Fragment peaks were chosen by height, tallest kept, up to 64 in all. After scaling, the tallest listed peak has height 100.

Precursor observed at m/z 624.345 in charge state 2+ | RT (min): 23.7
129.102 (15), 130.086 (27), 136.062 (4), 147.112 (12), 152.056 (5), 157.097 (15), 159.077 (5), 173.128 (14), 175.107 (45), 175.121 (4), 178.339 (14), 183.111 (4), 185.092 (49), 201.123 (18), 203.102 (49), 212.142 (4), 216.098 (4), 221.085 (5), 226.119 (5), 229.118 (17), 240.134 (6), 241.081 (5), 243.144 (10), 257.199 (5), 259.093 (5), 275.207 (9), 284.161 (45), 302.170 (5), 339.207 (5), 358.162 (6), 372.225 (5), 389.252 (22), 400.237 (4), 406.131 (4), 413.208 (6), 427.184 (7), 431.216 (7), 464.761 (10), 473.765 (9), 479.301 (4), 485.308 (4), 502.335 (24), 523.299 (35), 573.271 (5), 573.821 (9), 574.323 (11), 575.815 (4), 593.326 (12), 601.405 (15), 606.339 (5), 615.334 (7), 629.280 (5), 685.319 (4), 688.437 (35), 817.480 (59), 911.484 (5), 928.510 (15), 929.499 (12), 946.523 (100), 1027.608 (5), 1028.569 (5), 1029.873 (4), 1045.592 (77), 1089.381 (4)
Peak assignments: 147.11 y(1) +K, 275.21 y(2) +K, 389.25 y(3) +N, 502.34 y(4) +L, 601.41 y(5) +V, 688.44 y(6) +S, 817.48 y(7) +E, 946.52 y(8) +E, 473.77 y(8)^2, 1045.59 y(9) +V, 523.30 y(9)^2, 573.82 y(10)^2 +T, 203.10 b(2) +TT, 302.17 b(3) +V, 431.22 b(4) +E, 129.10 y(1)-H2O, 130.09 y(1)-NH3, 257.20 y(2)-H2O, 372.23 y(3)-NH3, 485.31 y(4)-NH3, 400.24 y(7)-H2O^2, 928.51 y(8)-H2O, 929.50 y(8)-NH3, 464.76 y(8)-H2O^2, 1028.57 y(9)-NH3, 185.09 b(2)-H2O, 284.16 b(3)-H2O, 413.21 b(4)-H2O, 629.28 b(6)-H2O, 175.11 a(2), 173.13 int(TV-CO), 183.11 int(TV-H2O), 201.12 int(TV), 229.12 int(VE), 241.08 int(EE-H2O), 243.14 int(NK), 259.09 int(EE), 358.16 int(VEE), 574.32 y(10)^2 13C
Assignment: TTVEESVLNKK
Match confidence: 0.99
Molecular formula: C53H94N14O20
Monoisotopic mass: 1246.6769 Da
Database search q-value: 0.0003
Measured neutral mass: 1246.675 Da
Residues the ladder does not order: none

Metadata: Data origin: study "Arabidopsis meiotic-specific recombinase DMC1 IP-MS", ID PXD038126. Organism: Arabidopsis thaliana. Experimental condition: treatment: anti-FLAG immunoprecipitation. Digestion of the proteins employed trypsin. Peptides were fragmented with HCD and the spectra were recorded on Orbitrap Fusion Lumos.